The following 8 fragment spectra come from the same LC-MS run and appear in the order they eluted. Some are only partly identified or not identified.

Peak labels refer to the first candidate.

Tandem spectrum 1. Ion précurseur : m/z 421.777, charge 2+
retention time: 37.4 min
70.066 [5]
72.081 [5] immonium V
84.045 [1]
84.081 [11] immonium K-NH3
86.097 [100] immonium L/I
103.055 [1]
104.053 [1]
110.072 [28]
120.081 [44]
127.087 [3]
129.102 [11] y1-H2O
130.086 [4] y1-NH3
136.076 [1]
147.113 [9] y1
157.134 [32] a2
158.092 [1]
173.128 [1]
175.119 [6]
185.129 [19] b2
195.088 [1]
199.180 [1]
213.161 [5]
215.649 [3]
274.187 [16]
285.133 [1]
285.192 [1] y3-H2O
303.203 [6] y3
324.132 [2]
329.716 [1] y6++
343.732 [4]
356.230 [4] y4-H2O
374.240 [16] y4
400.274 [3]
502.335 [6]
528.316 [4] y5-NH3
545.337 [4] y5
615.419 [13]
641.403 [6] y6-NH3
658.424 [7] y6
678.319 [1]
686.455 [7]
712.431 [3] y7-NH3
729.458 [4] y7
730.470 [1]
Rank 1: LALK[Carbamyl]AGVK
P(correct): 0.90
Next best: nothing close
Neutral mass: 841.539 Da | Order taken from the database: G6-V7

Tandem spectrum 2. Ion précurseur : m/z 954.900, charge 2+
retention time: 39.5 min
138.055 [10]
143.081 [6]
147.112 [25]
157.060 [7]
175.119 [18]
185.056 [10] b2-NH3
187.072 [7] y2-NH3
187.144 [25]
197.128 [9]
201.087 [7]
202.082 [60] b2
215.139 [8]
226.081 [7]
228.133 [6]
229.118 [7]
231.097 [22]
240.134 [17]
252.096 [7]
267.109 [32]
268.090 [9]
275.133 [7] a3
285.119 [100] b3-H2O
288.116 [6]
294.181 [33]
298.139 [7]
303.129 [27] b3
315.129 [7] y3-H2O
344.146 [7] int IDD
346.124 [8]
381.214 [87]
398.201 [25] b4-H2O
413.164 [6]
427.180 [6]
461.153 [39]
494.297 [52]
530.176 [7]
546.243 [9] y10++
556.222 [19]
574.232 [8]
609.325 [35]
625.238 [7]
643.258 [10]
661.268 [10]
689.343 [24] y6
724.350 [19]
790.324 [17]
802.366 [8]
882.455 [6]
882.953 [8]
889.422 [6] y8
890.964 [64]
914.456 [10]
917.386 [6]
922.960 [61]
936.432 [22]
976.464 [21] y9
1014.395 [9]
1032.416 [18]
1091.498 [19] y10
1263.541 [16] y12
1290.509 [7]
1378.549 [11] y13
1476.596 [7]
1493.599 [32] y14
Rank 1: NSTIDDGN[Deamidated]DSAEKVEENA
P(correct): 0.98
Next best: nothing close
Protein's organism: Dreissena polymorpha | Neutral mass: 1907.785 Da | Order taken from the database: N1-S2, G7-N8, A11-E12, K13-A18

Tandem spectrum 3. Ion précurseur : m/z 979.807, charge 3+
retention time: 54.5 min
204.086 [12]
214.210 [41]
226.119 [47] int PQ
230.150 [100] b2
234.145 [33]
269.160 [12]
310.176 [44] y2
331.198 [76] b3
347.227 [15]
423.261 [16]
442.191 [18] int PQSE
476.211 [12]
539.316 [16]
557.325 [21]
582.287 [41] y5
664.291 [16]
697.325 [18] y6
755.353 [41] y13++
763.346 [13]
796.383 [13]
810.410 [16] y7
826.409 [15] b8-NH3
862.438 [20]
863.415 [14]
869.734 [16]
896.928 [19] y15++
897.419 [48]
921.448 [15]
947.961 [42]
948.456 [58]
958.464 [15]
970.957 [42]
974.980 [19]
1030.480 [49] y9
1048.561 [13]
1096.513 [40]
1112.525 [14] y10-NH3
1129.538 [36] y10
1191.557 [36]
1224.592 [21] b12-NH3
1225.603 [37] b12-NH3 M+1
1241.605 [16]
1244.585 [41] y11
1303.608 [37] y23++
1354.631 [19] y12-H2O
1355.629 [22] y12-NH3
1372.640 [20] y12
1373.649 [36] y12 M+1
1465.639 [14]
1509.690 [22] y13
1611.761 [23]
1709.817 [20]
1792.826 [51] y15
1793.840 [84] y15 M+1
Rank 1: TKTPQSEATTVPWHQDVGYLDNSAYK as its M+1 isotope
P(correct): 0.90
Next best: nothing close
Protein's organism: Dreissena polymorpha | Neutral mass: 2936.399 Da (M+1 peak) | Order taken from the database: T1-K2, P4-V11, P12-W13, G18-Y19, N22-A24, Y25-K26

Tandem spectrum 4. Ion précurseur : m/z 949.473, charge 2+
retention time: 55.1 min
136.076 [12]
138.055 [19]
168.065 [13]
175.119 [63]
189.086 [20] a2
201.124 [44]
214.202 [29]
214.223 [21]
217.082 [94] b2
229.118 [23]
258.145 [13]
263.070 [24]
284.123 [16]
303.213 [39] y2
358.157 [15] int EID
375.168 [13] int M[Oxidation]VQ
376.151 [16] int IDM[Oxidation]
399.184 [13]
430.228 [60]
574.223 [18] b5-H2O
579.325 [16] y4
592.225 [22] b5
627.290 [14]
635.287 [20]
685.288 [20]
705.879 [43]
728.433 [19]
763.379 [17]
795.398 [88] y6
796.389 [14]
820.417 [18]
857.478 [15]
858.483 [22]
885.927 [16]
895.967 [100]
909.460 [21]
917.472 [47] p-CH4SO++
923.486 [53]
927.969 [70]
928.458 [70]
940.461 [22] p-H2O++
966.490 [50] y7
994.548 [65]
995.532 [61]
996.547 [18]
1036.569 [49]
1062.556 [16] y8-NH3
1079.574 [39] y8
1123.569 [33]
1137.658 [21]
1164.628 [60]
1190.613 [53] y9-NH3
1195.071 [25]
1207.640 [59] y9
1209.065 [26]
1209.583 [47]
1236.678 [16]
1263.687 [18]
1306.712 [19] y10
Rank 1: SEIDM[Oxidation]VQIK[Carbamyl]SEFERK
P(correct): 0.90
Next best: nothing close
Protein's organism: Dreissena polymorpha | Neutral mass: 1896.931 Da | Order taken from the database: S1-E2, I3-M5, S10-E11, F12-E13, R14-K15

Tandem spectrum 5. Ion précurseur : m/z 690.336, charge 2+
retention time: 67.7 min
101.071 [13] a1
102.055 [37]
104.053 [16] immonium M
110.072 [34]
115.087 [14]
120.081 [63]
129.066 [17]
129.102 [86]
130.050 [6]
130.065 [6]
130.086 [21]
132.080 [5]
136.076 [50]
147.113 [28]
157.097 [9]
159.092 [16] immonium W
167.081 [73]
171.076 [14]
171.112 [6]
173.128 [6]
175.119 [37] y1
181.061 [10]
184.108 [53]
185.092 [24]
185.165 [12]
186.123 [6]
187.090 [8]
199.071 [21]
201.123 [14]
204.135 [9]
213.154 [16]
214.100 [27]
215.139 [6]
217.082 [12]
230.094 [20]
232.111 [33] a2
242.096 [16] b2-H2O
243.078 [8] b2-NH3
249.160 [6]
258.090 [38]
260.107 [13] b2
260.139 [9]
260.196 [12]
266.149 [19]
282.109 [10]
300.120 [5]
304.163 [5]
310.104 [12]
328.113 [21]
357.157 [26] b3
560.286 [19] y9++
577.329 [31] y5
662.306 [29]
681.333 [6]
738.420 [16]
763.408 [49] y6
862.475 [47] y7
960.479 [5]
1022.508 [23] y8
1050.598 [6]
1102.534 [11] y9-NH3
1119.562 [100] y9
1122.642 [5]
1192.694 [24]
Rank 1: QMPC[Carbamidomethyl]VWSTLTR as its M+1 isotope
P(correct): 0.99
Next best: nothing close
Neutral mass: 1378.657 Da (M+1 peak) | Order taken from the database: Q1-M2, S7-T10

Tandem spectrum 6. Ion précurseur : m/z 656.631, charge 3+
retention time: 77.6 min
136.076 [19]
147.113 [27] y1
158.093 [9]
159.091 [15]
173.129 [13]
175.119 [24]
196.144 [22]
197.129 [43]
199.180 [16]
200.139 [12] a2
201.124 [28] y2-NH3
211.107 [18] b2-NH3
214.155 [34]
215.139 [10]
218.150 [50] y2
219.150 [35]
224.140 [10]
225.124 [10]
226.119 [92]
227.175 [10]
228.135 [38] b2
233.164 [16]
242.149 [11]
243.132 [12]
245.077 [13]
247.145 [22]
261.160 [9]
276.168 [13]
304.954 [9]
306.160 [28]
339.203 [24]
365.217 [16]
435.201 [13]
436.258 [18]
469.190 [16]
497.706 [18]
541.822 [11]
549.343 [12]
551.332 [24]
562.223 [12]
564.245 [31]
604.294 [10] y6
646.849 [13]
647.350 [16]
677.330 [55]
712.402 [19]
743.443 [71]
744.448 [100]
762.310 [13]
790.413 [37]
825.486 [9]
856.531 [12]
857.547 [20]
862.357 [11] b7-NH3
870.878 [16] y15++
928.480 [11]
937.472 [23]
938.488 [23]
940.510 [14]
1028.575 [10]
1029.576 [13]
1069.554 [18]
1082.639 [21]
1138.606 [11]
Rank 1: VQIEELEDELQAAEDAK with a calcium ion in place of two protons (+37.947 Da) (unlocalised)
P(correct): 0.40
Next best: nothing close
Neutral mass: 1966.871 Da

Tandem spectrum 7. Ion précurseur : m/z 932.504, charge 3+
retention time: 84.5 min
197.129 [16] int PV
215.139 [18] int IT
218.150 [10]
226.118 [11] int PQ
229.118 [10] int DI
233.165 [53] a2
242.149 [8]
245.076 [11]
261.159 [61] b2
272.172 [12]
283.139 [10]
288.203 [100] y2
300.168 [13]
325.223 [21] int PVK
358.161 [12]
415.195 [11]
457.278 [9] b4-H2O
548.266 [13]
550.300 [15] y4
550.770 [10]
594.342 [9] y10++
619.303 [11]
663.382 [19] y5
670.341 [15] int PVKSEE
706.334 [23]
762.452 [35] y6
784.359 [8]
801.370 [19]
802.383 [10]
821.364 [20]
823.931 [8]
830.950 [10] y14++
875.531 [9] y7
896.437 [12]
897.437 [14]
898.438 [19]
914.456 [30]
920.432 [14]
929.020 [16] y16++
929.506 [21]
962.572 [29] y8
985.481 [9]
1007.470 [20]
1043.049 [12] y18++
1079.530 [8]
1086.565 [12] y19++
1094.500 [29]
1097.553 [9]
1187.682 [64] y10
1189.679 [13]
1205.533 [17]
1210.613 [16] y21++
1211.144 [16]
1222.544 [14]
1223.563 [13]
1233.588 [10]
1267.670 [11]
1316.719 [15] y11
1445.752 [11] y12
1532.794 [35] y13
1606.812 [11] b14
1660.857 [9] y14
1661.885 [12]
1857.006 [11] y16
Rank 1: FLITFSPMPVKSEEPQSIVIFDIR as its M+2 isotope
P(correct): 0.99
Next best: nothing close
Protein's organism: Dreissena polymorpha | Neutral mass: 2794.490 Da (M+2 peak) | Order taken from the database: F1-L2, T4-F5, P7-M8, P9-V10, P15-Q16, F21-D22, I23-R24

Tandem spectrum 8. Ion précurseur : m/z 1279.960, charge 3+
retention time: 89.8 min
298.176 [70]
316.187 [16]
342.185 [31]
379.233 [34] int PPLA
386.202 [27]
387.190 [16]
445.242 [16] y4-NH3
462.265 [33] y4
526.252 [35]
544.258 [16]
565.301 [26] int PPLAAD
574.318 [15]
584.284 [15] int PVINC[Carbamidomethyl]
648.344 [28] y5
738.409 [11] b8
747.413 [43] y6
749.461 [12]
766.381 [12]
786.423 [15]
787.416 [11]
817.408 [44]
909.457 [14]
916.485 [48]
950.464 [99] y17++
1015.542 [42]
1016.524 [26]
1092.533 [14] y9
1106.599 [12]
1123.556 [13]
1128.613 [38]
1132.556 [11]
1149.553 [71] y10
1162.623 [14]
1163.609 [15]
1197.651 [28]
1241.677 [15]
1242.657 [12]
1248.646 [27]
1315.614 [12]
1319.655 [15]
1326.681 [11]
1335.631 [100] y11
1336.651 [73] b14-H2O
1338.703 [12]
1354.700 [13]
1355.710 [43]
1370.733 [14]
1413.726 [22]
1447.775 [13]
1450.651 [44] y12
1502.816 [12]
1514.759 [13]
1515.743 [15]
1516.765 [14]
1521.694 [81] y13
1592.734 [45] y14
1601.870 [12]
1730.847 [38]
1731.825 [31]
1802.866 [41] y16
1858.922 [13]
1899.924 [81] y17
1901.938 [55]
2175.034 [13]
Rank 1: SNGLGPVLSGNATWPVINC[Carbamidomethyl]PPLAADWGTEDVWSSLR as its M+1 isotope
P(correct): 0.45
Next best: SNGLGPVLSGNATWPVIN[Deamidated]C[Carbamidomethyl]PPLAADWGTEDVWSSLR [0.20]; SNGLGPVLSGN[Deamidated]ATWPVINC[Carbamidomethyl]PPLAADWGTEDVWSSLR [0.15]; SN[Deamidated]GLGPVLSGNATWPVINC[Carbamidomethyl]PPLAADWGTEDVWSSLR [0.05]
A deamidated peptide is hard to tell from a heavier isotope of the unmodified one.
Protein's organism: Dreissena polymorpha | Neutral mass: 3836.858 Da (M+1 peak)

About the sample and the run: The sample derives from Dreissena polymorpha. Protease for the digest: trypsin. For these measurements the instrument was Q Exactive.